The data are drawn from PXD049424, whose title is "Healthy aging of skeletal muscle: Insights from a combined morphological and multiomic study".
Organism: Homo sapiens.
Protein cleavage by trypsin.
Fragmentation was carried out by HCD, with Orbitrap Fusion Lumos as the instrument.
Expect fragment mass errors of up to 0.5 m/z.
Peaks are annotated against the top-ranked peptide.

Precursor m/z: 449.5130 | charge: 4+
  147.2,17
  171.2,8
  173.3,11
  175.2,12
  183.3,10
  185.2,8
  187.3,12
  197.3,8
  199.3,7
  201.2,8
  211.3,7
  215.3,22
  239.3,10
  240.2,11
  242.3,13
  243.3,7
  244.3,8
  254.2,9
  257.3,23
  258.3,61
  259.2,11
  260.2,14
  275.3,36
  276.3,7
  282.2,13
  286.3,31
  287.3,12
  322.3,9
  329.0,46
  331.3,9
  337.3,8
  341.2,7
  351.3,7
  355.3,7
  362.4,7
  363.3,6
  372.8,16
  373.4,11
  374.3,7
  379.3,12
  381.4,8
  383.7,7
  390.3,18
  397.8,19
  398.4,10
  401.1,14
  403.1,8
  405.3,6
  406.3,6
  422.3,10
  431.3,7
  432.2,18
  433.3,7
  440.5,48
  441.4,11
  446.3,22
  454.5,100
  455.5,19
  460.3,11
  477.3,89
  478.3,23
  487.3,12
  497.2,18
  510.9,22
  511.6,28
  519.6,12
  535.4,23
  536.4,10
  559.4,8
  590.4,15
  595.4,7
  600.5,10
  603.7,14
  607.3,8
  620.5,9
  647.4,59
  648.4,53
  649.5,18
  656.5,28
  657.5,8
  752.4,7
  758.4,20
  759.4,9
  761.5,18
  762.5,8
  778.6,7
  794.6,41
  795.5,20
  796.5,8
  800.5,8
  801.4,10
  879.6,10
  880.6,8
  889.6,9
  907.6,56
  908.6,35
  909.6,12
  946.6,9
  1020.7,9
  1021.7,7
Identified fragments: 147.2: y1; 239.3: y4 2+; 257.3: b4 2+ or y2-H2O; 260.2: b2; 275.3: y2; 362.4: b6 2+; 390.3: y3; 397.8: b7 2+; 440.5: b12 3+; 454.5: b8 2+; 477.3: y4; 478.3: y4 isotope; 510.9: b9 2+; 590.4: y5; 603.7: b11 2+; 647.4: y6; 758.4: y7-NH3; 759.4: y7-NH3 isotope; 794.6: b7; 795.5: b7 isotope; 889.6: b8-H2O; 907.6: b8; 908.6: b8 isotope; 1020.7: b9; 1021.7: b9 isotope
Leading candidate: MKPRPIAILQGLSDQK
Estimated confidence: confident
Modified residues: none | Elemental formula: C79H139N23O22S | Monoisotopic mass: 1794.0186 Da | Precursor error: +2.4 ppm | Matched intensity: 43% | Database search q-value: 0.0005 | Protein: Titin (TTN, Q8WZ42) | Protein positions: 2351-2366 | Taxon: Homo sapiens